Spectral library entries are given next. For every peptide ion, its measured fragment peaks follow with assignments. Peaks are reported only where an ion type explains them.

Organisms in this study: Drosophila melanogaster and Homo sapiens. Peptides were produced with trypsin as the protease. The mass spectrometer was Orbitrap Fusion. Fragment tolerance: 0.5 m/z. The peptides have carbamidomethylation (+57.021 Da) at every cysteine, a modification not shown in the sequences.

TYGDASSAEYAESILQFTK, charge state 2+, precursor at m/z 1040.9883
120.0	34	Imm-F
129.0	32	y1-H2O
136.0	42	Imm-Y
147.1	21	y1
237.2	100	a2
248.1	26	y2
265.1	45	b2
395.2	39	y3
437.0	26	b4
490.1	40	b5-H2O
506.2	44	y4-NH3
508.1	32	b5
523.2	43	y4
577.3	24	b6-H2O
595.2	19	b6
619.3	20	y5-NH3
636.2	71	y5
637.2	25	y5 M+1
654.2	19	a7
836.4	63	y7
837.4	20	y7 M+1
965.4	44	y8
966.4	19	y8 M+1
1032.4	65	prec-H2O 2+
1036.5	72	y9
1037.4	27	y9 M+1
1199.6	48	y10
ID confidence: high

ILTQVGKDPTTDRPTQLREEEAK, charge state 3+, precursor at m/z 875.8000
199.1	11	a2
227.2	17	b2
328.2	8	b3
456.2	6	b4
555.2	5	b5
678.7	14	y11 2+
752.9	13	b14-H2O 2+
794.5	10	y21-H2O 3+
800.5	53	y21 3+
827.1	9	b22 3+
855.4	12	b8
869.9	43	prec-H2O 3+
886.0	100	y15 2+
943.4	5	y16 2+
1007.5	13	y17 2+
1036.0	68	y18 2+
1085.6	34	y19 2+
1200.2	12	y21 2+
ID confidence: high

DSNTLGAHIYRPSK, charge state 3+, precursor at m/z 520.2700
110.2	33	Imm-H
129.1	100	y1-H2O
136.1	53	Imm-Y
147.1	34	y1
175.1	32	a2
244.1	70	y4 2+
299.1	11	b3-H2O
331.2	19	y3
450.9	15	y7 2+
487.1	13	y4
514.8	39	y9 2+
571.3	22	y10 2+ or b6-NH3
588.3	12	b6
650.2	18	y5
678.9	18	y12 2+
763.3	12	y6
ID confidence: high

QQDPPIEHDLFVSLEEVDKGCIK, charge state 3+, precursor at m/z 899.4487
120.1	22	Imm-F
129.0	22	y1-H2O or b2 2+
147.1	14	y1
240.1	23	b2-NH3
257.1	15	b2
354.1	35	b3-H2O
372.2	16	b3
459.2	12	y4-H2O
477.2	10	y4
605.3	22	y5
689.0	12	y12 2+
701.4	15	b12-H2O 2+
720.3	19	y6
776.0	100	y20 3+
790.2	10	b7-H2O
819.3	11	y7
893.7	86	prec-H2O 3+
930.3	9	y8-H2O or b16-H2O 2+
945.0	16	y16 2+
948.4	15	y8
949.3	9	y8 M+1
1009.5	14	y17 2+
1077.4	22	y9
1114.8	16	y19 2+
1156.4	10	b10-NH3
1163.2	79	y20 2+
ID confidence: high